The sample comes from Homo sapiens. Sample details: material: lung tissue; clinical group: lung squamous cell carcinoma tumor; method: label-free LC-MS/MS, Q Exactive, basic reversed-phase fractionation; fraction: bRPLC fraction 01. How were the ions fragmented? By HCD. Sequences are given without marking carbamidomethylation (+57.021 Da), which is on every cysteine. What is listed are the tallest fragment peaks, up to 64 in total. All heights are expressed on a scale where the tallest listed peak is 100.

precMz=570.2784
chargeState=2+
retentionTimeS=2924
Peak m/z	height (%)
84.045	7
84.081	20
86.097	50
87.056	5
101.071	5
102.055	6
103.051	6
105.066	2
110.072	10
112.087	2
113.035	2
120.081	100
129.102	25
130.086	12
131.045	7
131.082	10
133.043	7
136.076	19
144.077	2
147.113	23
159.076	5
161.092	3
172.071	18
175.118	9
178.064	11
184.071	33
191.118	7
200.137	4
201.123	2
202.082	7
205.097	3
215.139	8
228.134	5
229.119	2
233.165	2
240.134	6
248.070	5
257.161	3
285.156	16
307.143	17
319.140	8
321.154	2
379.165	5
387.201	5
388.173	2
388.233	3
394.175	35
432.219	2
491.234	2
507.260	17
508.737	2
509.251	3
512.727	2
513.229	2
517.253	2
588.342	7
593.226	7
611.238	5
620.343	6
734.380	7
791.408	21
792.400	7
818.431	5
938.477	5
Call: [Carbamyl]-SAFGNILSCK (prob. 99%)
Formula: C48H78N14O16S | Mass error: -1.6 ppm | Intensity explained: 73% | Bonds covered: 9 of 9 | Observed mass: 1138.542 Da | Residues whose order the peaks leave open: none
Marked peaks: 120.081 Imm-F, 86.097 Imm-L/I, 394.175 y3, 184.071 b2-H2O, 129.102 y1-H2O, 147.113 y1, 791.408 y7, 84.081 Imm-K-NH3, 172.071 int(GN), 507.260 y4, 307.143 y2, 285.156 int(GNI), 130.086 y1-NH3, 319.140 int(FGN), 133.043 Imm-C(cam), 202.082 b2, 131.045 b1, 734.380 y6, 620.343 y5, 103.051 a1, 228.134 int(NI), 248.070 int(SC), 387.201 y7-H2O++, 87.056 Imm-N, 938.477 y8, 200.137 int(NI-CO), 205.097 int(FG), 144.077 int(GN-CO), 201.123 int(LS), 321.154 a3